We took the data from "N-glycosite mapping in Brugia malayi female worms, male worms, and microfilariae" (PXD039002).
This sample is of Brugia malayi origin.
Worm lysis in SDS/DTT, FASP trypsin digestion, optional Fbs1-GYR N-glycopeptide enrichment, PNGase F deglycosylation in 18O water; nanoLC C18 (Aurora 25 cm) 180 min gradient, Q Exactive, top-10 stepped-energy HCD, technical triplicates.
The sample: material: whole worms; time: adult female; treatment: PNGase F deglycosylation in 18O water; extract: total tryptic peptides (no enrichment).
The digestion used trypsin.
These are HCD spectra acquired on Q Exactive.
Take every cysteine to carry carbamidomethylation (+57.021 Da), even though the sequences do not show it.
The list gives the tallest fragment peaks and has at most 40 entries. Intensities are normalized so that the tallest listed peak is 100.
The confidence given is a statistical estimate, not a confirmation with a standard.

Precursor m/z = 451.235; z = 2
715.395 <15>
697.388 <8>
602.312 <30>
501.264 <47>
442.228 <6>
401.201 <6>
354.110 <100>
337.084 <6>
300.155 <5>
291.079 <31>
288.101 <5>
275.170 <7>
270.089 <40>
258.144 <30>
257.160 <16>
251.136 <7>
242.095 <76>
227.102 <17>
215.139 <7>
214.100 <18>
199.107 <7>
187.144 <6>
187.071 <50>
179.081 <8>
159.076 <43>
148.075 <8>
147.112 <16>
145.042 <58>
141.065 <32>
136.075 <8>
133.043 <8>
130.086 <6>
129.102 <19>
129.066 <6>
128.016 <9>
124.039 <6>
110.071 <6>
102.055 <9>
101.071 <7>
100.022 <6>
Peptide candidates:
#1 GELTPEQK - very high, 99%
Formula: C38H64N10O15 | Share of listed intensity explained: 41% | Cleavages seen: 5 of 7 | Protein: DnaJ homolog dnj-20 (Bma-dnj-20, A0A4E9F807) | Species: Brugia malayi
Ions assigned: 187.071 = b2; 501.264 = y4; 159.076 = a2; 258.144 = y2-NH3; 602.312 = y5; 129.102 = y1-H2O; 257.160 = y2-H2O; 147.112 = y1; 715.395 = y6; 102.055 = imm(E); 697.388 = y6-H2O; 275.170 = y2; 101.071 = imm(Q); 251.136 = y4^2+; 401.201 = b4; 442.228 = p-H2O^2+; 130.086 = y1-NH3; 300.155 = b3